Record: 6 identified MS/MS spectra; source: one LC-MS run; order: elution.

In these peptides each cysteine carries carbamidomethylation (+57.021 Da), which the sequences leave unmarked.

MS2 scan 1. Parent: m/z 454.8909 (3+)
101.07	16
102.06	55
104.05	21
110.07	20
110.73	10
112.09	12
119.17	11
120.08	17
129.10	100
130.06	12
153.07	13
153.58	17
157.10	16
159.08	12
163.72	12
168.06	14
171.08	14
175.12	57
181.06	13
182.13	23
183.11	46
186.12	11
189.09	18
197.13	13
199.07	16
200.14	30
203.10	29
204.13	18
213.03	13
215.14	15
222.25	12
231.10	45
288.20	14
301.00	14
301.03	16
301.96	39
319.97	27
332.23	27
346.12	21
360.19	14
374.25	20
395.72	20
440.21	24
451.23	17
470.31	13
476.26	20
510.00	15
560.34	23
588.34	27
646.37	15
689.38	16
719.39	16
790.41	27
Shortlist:
  ESAGVEAMDVAKR, 90%
Elemental formula: C55H95N17O21S
Precursor error: -7.4 ppm
Share of listed intensity explained: 28%
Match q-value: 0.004
From protein: Glycine dehydrogenase (decarboxylating) (gcvP, A0A0K2G6R6)
Observed mass: 1361.651 Da
Fragment ions: 102.06: a1, 104.05: imm(M), 112.09: imm(R-NH3), 175.12: y1, 189.09: a2, 199.07: b2-H2O, 360.19: y6++, 374.25: y3, 395.72: y7++, 451.23: y8-H2O++, 588.34: y5, 719.39: y6, 790.41: y7

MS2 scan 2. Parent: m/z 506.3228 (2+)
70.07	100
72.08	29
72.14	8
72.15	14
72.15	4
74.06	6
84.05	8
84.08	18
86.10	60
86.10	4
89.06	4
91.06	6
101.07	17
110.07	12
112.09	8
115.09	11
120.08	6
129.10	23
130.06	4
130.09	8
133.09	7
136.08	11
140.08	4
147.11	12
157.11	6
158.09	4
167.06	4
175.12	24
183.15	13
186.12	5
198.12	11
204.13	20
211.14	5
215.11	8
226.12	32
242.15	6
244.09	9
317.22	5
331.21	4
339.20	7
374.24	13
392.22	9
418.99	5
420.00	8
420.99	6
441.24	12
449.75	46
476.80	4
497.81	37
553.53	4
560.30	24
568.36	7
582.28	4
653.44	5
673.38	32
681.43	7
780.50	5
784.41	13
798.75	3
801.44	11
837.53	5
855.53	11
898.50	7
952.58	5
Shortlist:
  RGLLQLVGR, 99%
Elemental formula: C44H82N16O11
Precursor error: -3.8 ppm
Share of listed intensity explained: 30%
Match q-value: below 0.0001
From protein: Small ribosomal subunit protein uS15 (rpsO, A0A0K2GIR7)
Observed mass: 1010.631 Da
Fragment ions: 72.08: imm(V), 84.05: imm(Q-NH3), 86.10: imm(L/I), 101.07: imm(Q), 112.09: imm(R-NH3), 157.11: y1-H2O, 158.09: y1-NH3, 175.12: y1, 215.11: y2-NH3, 331.21: y3, 497.81: precursor-NH3++, 568.36: b5, 653.44: a6, 681.43: b6, 780.50: b7, 837.53: b8, 855.53: y8
Apparently also in the isolation window: LPQLGEGLGK/2 at m/z 506.29, with 147.11: y1, 204.13: y2, 211.14: b2, 317.22: y3, 339.20: b3, 374.24: y4, 560.30: y6, 673.38: y7, 801.44: y8, 898.50: y9

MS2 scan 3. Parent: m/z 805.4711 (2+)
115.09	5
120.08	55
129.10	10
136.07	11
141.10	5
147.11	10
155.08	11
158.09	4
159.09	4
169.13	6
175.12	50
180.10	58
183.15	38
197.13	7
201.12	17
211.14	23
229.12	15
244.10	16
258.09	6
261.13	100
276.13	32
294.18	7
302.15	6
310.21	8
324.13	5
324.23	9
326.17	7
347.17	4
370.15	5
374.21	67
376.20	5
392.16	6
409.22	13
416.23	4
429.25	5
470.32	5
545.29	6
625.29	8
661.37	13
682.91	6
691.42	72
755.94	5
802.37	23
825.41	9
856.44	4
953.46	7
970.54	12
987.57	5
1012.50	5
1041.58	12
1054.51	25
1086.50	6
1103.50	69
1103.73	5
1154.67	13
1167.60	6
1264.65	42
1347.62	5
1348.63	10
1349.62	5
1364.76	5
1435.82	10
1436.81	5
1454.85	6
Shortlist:
  VEPILAGLRPLFER, 90%
Elemental formula: C75H124N20O19
Precursor error: -4.7 ppm
Share of listed intensity explained: 29%
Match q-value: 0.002
From protein: Nitrogen regulatory protein P-II (glnB, A0A0K2GJU3)
Observed mass: 1608.928 Da
Fragment ions: 120.08: imm(F), 158.09: y1-NH3, 175.12: y1, 201.12: a2, 229.12: b2, 324.23: int. PIL, 326.17: b3, 661.37: y5, 682.91: y12-NH3++, 691.42: y12++, 755.94: y13++, 970.54: y8-NH3, 987.57: y8, 1041.58: y9-NH3, 1154.67: y10-NH3, 1435.82: b13
Apparently also in the isolation window: AGFAPLTQSITDSFR/2 at m/z 805.91, with 276.13: b3, 347.17: b4, 409.22: y3, 625.29: y5, 825.41: y7, 953.46: y8, 1054.51: y9, 1167.60: y10, 1264.65: y11

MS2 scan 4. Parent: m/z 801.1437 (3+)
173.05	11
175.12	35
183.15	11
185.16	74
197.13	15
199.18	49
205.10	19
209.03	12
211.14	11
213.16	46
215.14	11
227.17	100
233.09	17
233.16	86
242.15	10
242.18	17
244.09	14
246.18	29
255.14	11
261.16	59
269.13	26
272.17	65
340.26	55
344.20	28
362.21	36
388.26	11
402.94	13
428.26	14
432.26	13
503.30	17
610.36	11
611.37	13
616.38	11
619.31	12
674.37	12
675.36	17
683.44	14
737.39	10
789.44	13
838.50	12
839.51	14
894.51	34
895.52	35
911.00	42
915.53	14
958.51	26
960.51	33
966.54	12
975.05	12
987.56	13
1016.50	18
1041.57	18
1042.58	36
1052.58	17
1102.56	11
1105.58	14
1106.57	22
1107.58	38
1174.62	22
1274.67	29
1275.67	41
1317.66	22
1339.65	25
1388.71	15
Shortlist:
  ILLIKPSSLGDIVHTMPVVAAVK, 90%
Elemental formula: C111H193N27O29S
Precursor error: -3.6 ppm
Share of listed intensity explained: 23%
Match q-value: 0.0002
From protein: Putative Lipopolysaccharide heptosyltransferase II (NITMOv2_3526, A0A0K2GG45)
Observed mass: 2400.409 Da
Fragment ions: 199.18: a2, 227.17: b2, 242.15: int. VAA, 246.18: y2, 340.26: b3, 388.26: y4, 683.44: y7, 911.00: y18++, 915.53: y9, 966.54: y19-NH3++, 975.05: y19++, 1052.58: y10
Apparently also in the isolation window: VLAGGTDEELLAWVK/2 at m/z 800.93, with 213.16: b2, 503.30: y4, 616.38: y5, 1317.66: y12, 1388.71: y13

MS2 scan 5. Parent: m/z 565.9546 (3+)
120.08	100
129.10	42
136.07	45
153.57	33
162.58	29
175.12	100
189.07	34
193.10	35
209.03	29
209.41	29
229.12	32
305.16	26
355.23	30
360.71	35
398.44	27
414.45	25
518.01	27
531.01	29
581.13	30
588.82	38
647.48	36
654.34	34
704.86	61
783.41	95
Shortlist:
  MGVTMVELDELFRR, 90%
Elemental formula: C73H122N20O22S2
Precursor error: -3.8 ppm
Share of listed intensity explained: 43%
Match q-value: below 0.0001
From protein: D-3-phosphoglycerate dehydrogenase (serA, A0A0K2GHQ9)
Observed mass: 1694.842 Da
Fragment ions: 120.08: imm(F), 175.12: y1, 189.07: b2, 229.12: int. VE, 360.71: y5++, 588.82: y9++, 654.34: y10++, 704.86: y11++

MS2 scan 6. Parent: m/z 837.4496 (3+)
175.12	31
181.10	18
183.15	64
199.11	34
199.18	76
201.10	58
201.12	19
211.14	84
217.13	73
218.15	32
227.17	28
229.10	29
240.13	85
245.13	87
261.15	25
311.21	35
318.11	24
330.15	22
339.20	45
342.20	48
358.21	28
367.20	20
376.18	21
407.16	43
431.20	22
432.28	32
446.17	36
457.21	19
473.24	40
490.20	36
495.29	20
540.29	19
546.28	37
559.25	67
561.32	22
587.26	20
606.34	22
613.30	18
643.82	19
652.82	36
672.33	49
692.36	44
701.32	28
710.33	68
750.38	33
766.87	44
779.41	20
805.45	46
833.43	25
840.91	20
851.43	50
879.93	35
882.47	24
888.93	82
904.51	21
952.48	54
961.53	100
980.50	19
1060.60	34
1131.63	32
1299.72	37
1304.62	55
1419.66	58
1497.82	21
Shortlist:
  LIDMAGAPIMPTPAAVGVIMETIAK, 99%
Elemental formula: C112H192N26O32S3
Precursor error: -3.5 ppm
Share of listed intensity explained: 38%
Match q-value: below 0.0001
From protein: Methylaspartate mutase (NITMOv2_3302, A0A0K2GFF6)
Observed mass: 2509.327 Da
Fragment ions: 199.18: a2, 201.12: y2-NH3, 218.15: y2, 227.17: b2, 240.13: int. PAA, 318.11: int. DMA, 330.15: int. MPT, 339.20: int. GAPI, 342.20: b3, 367.20: int. PTPA, 431.20: int. IDMA, 432.28: y4, 473.24: b4, 495.29: int. PAAVGV, 561.32: y5, 672.33: b7, 692.36: y6, 805.45: y7, 882.47: b9, 904.51: y8, 961.53: y9, 1060.60: y10, 1131.63: y11, 1299.72: y13, 1497.82: y15

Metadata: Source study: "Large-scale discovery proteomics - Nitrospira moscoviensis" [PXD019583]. Organism: Nitrospira moscoviensis. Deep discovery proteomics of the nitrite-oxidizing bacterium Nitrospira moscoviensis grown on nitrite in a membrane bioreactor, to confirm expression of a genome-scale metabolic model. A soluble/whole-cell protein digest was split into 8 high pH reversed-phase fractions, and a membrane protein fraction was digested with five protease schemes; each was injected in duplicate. Sample details: run type: fraction series; strain: M-1; genome: NZ_CP011801.1; material: cells; medium: NOB mineral salts medium with nitrite; setting: membrane bioreactor, steady state; extract: soluble protein fraction, high pH reversed-phase fractionated; fraction: high pH fraction 8. Enzymatic digestion was performed using trypsin. Measurements were performed with Q Exactive as the instrument.